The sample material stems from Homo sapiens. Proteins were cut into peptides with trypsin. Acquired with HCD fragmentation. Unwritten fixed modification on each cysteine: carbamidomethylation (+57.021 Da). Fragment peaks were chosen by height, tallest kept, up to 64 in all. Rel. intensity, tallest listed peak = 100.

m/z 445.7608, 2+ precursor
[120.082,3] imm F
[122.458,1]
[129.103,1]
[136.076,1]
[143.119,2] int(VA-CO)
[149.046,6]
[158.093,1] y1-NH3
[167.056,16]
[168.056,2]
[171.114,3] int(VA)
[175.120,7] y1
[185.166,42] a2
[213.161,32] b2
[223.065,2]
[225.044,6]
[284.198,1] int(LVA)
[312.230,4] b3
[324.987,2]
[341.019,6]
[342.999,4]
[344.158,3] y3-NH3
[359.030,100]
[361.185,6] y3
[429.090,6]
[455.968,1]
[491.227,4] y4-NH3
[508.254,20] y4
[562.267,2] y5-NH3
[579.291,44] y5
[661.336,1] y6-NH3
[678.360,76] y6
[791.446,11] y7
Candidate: VLVAFGQ[Deamidated]R
Confidence in the match: 99%
Could also be: n/a
Modified residues: deamidation on Q7; Elemental formula: C41H67N11O11; Theoretical neutral mass: 889.5022 Da; Precursor error: +5.5 ppm; Matched intensity: 62%; Bond coverage: 6 of 7; Source protein: Trafficking protein particle complex subunit 4 (TRAPPC4, Q9Y296); Location: 47-54; Measured neutral mass: 889.507 Da